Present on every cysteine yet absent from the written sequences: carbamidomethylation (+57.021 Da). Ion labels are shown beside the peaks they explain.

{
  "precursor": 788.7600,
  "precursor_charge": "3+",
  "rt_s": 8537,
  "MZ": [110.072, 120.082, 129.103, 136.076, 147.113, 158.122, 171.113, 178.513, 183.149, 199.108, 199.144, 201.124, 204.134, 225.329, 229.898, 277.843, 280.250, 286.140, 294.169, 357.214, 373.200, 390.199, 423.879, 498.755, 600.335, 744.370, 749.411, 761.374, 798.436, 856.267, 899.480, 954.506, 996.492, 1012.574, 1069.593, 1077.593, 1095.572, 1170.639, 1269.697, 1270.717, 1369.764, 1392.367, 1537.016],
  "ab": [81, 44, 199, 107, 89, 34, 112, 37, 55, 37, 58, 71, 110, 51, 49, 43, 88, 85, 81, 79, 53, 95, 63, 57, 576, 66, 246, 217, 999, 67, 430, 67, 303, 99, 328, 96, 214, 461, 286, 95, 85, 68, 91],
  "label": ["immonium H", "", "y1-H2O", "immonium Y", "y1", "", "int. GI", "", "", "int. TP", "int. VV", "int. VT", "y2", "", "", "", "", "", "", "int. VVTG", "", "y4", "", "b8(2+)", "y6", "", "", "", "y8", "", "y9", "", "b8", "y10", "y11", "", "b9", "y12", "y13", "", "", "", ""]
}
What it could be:
- [Carbamyl]-HRPDGKYVVVTGITPTPLGEGK | fair, 65%
- HRPDGK[Carbamyl]YVVVTGITPTPLGEGK | speculative, 35%
Source protein: C-1-tetrahydrofolate synthase, cytoplasmic (MTHFD1, P11586); Residues: 365-386

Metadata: The analysed material came from Homo sapiens. Conditions of this sample: strain: HEK293T; material: cells; method: Q Exactive, data-dependent MS/MS. The proteins underwent trypsin digestion. Fragmentation | HCD.